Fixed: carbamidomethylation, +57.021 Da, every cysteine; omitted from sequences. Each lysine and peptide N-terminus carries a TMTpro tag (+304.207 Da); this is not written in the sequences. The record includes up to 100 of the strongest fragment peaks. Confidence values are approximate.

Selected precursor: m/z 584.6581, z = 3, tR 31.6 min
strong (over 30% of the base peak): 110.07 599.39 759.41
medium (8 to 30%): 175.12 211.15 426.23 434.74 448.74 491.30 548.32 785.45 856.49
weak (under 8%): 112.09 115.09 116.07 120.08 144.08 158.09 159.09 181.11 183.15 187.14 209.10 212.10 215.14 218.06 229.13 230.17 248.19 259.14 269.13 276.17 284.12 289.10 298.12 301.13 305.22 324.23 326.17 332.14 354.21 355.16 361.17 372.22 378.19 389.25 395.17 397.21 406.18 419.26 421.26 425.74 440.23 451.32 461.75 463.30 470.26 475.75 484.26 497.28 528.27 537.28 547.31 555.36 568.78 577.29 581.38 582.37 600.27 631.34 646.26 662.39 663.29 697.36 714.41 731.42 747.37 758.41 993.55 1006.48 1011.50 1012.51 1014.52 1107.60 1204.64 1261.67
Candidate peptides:
1. WGPNHAADPIITR (secure)
Mods: only the fixed ones
Intensity explained: 82%
Bonds covered: 11 of 12
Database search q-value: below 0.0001
Source protein: ADP-ribose pyrophosphatase, mitochondrial (Nudt9, Q8BVU5)
Position in protein: 165-177
Organism: Mus musculus
Fragment annotation: 599.39 -> y5, 110.07 -> imm(H), 759.41 -> b4, 548.32 -> b2, 175.12 -> y1, 491.30 -> b1, 856.49 -> y8, 785.45 -> y7, 448.74 -> b5 2+, 211.15 -> int(PI), 731.42 -> a4, 440.23 -> b5-NH3 2+, 183.15 -> int(PI-CO), 714.41 -> y6, 577.29 -> b8 2+, 463.30 -> a1, 259.14 -> y2-NH3, 209.10 -> int(HA), 582.37 -> y5-NH3, 372.22 -> y3-NH3, 276.17 -> y2, 389.25 -> y3, 181.11 -> int(HA-CO), 568.78 -> b8-NH3 2+, 324.23 -> int(PII), 993.55 -> y9, 159.09 -> imm(W), 305.22 -> tag ion, 395.17 -> int(HAAD), 158.09 -> y1-NH3, 212.10 -> int(PN), 497.28 -> y9 2+, 112.09 -> imm(R-NH3), 475.75 -> b6-NH3 2+, 215.14 -> int(IT), 326.17 -> int(DPI), 631.34 -> y12 2+, 484.26 -> b6 2+, 406.18 -> int(GPNH), 397.21 -> int(ADPI), 581.38 -> y5-H2O, 1107.60 -> y10, 284.12 -> int(ADP), 1261.67 -> y12, 269.13 -> int(GPN), 187.14 -> int(IT-CO), 355.16 -> int(AADP), 1204.64 -> y11

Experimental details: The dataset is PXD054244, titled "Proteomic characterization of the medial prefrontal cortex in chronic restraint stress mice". Origin (species): Mus musculus. Sample details: material: medial prefrontal cortex. The digesting enzyme was trypsin. Data were collected on Orbitrap Fusion Lumos.